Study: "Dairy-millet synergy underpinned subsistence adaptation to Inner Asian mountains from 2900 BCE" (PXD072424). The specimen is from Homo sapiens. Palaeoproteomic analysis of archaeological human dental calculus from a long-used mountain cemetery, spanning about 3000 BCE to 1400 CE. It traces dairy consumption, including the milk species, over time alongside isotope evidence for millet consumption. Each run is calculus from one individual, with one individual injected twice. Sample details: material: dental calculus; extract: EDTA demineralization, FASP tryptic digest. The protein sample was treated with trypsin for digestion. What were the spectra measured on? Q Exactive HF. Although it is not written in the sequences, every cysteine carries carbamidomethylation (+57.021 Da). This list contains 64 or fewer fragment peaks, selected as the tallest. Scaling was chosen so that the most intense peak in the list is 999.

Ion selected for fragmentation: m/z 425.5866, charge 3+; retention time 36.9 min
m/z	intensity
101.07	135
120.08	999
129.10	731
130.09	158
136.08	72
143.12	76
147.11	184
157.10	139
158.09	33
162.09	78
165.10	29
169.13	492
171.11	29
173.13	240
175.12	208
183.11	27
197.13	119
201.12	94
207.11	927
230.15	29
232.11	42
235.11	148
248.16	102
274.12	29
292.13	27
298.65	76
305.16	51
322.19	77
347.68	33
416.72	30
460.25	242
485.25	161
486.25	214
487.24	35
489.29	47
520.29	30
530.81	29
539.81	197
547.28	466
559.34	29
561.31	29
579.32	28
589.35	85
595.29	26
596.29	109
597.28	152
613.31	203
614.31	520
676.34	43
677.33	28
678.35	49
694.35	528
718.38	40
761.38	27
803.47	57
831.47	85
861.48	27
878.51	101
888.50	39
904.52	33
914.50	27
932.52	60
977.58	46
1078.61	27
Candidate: PVTVYRPTLTK - 99%
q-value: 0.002 | Protein match: Isoform 3 of Periostin (POSTN, Q15063-3) | Peptide ends: one end was not made by the enzyme | Order taken from the database: Y5-R6, P7-T8
Interpreted peaks: y1-18 129.10; y1-17 130.09; imm. Y 136.08; y1 147.11; a2 169.13; b2 197.13; y2-18 230.15; y2 248.16; y8^2 489.29; y9-18^2 530.81; y9^2 539.81; y5 559.34; y10^2 589.35; y7-17 861.48; y7 878.51; b8 914.50; y8 977.58